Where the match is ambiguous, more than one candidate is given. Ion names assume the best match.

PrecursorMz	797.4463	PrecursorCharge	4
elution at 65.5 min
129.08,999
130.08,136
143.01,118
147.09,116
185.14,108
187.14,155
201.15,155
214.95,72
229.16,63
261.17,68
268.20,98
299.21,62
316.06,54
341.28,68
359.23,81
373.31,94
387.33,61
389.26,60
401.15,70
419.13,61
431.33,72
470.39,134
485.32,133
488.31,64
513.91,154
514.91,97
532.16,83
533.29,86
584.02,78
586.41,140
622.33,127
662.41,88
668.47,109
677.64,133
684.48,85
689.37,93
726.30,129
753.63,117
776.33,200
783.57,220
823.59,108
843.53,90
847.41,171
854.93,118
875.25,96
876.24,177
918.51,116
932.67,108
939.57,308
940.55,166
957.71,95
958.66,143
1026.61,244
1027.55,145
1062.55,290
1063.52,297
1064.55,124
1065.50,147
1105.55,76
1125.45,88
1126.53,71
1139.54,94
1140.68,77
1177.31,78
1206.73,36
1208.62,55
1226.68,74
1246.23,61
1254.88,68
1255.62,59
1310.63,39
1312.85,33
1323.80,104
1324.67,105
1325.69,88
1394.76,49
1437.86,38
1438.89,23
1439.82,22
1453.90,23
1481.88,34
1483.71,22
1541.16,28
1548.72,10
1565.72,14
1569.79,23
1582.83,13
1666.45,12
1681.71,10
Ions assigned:
y(1) 147.09
y(2) 261.17
y(8) 939.57
y(8)^2 470.39
y(9) 1026.61
y(9)^2 513.91
y(10) 1139.54
y(11) 1226.68
y(12) 1323.80
y(13) 1437.86
y(17)^2 958.66
b(3) 299.21
b(15)^2 753.63
b(18)^2 932.67
b(18)^3 622.33
y(1)-H2O 129.08
a(2) 143.01
b(7)-NH3 or y(12)^2 662.41
y(8) iso1 940.55
y(9) iso1 1027.55
y(12) iso1 1324.67
y(13) iso1 1438.89
Best match: AVKPAVLGTPHSLPHLMNPSISPAFLHLNK (very strong, 99%)
Modified residues: none; Precursor mass error: +0.8 ppm; Intensity explained: 37%; Bonds covered: 11 of 29; Protein match: Ribonucleoprotein PTB-binding 2 (RAVER2, Q9HCJ3); Protein positions: 365-394; Order taken from the database: A1-K3, P4-L13, P14-H15, L16-M17, P23-L28

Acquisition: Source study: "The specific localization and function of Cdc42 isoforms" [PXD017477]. Sampled organism(s): Homo sapiens. Sample details: strain: HEK; material: cell lysate; extract: GFP-Trap immunoprecipitation, on-bead trypsin/LysC digest; time: 2 days after transfection. Peptides were produced with trypsin as the protease. Instrument: Orbitrap Fusion (fragmentation by HCD). Fragment tolerance: 0.5 m/z.